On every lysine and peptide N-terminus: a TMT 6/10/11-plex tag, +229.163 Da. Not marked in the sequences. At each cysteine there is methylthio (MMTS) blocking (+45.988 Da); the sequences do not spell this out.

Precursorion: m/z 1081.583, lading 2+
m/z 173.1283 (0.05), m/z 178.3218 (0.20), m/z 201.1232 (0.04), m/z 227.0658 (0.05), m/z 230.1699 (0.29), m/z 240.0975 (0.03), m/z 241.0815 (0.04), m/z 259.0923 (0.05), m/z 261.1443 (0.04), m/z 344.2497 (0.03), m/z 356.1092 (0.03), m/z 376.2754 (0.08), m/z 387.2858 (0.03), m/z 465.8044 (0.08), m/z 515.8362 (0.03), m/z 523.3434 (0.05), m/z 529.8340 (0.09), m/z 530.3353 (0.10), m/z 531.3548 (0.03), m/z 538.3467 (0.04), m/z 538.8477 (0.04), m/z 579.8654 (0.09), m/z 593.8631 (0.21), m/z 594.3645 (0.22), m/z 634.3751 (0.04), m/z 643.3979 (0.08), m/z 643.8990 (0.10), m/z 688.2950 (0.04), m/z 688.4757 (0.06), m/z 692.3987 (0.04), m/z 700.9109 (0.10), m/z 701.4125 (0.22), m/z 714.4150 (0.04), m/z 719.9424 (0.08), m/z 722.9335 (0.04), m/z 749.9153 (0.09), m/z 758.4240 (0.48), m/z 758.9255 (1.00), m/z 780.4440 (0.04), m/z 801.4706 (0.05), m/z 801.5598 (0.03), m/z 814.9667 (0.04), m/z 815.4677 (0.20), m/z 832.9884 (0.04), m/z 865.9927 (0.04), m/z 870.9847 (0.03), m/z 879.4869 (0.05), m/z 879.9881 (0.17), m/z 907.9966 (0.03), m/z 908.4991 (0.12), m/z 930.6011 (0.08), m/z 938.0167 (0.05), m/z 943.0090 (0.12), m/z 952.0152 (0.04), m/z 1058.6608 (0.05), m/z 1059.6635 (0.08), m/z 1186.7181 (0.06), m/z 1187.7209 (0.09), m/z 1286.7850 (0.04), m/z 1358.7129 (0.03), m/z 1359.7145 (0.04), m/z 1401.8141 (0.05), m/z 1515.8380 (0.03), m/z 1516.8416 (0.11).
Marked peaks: [(230.1699, "whole tag"), (261.1443, "y2"), (643.3979, "b7^2+"), (643.8990, "b7^2+ 13C"), (688.4757, "b2"), (692.3987, "b8-NH3^2+"), (700.9109, "b8^2+"), (749.9153, "b9-NH3^2+"), (758.4240, "b9^2+"), (801.5598, "b3"), (814.9667, "b10^2+"), (879.4869, "b11^2+"), (907.9966, "b12^2+"), (930.6011, "b4"), (943.0090, "b13-NH3^2+"), (1058.6608, "b5"), (1186.7181, "b6"), (1187.7209, "b6 13C"), (1515.8380, "b9")]
Matches: {"TKLEQQVDDLEGSLE": 0.99}
Modified residues: only the fixed ones
Calculated mass: 2161.1520 Da
Explained intensity: 31%
Cleavages seen: 12 of 14
Termini: one end was not made by the enzyme

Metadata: Sample: Mus musculus. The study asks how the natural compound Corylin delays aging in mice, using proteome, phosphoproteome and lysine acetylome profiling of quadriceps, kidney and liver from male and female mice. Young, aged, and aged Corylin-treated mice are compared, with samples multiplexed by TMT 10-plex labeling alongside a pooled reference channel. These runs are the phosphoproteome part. Sample details: strain: C57BL/6J; material: quadriceps muscle; extract: TiO2 phosphopeptide enrichment (acetyl-lysine flow-through); sex: female; mixed groups: young, aged, aged + Corylin, pooled reference. Protein digestion was performed with trypsin. Instrument = Orbitrap Fusion Lumos.